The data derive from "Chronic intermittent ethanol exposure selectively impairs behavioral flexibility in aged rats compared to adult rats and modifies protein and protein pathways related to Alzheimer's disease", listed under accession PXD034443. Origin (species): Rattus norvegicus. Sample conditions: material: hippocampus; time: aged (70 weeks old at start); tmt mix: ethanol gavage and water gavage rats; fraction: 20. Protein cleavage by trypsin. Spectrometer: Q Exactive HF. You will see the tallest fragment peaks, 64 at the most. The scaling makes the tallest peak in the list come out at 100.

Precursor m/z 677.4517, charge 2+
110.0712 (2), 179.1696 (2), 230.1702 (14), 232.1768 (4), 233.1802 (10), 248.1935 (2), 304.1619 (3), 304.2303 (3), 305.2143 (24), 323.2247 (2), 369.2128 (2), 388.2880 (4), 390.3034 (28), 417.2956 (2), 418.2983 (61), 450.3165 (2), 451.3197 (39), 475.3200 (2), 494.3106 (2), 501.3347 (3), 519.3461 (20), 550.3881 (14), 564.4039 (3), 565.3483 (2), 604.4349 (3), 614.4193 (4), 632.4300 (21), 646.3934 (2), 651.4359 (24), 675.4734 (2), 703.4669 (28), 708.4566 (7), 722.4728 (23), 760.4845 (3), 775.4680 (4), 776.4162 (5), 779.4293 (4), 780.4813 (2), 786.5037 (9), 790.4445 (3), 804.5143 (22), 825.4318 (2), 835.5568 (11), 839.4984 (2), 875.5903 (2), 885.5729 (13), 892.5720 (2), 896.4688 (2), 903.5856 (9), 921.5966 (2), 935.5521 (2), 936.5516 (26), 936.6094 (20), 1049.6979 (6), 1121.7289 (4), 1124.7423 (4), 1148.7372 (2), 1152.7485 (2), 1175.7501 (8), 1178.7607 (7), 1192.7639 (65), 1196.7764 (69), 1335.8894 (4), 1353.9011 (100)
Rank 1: [TMTpro]-ITLATVK[TMTpro] (0.99)
Modifications: a TMTpro tag on the N-terminus and a TMTpro tag on K7; Monoisotopic mass: 1352.8888 Da; Intensity explained: 62%; Cleavages seen: 6 of 6; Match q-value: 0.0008; Order not shown by the fragments: none
Marked peaks: prec at 1353.9011; b1 at 418.2983; y1 at 451.3197; a1 at 390.3034; b4 at 703.4669; y3 at 651.4359; tag ion at 305.2143; y4 at 722.4728; b5 at 804.5143; b3 at 632.4300; y6 at 936.6094; b2 at 519.3461; y2 at 550.3881; b6-H2O at 885.5729; y5 at 835.5568; b6 at 903.5856; b5-H2O at 786.5037; b3-H2O at 614.4193; a3 at 604.4349; b2-H2O at 501.3347; a4 at 675.4734; a6 at 875.5903
Likely also present: [TMTpro]-LPMGSIK[TMTpro], 2+, precursor 677.43. Ions: y2 at 564.4039; b3 at 646.3934; y4 at 708.4566; b5 at 790.4445; y5 at 839.4984; y6 at 936.5516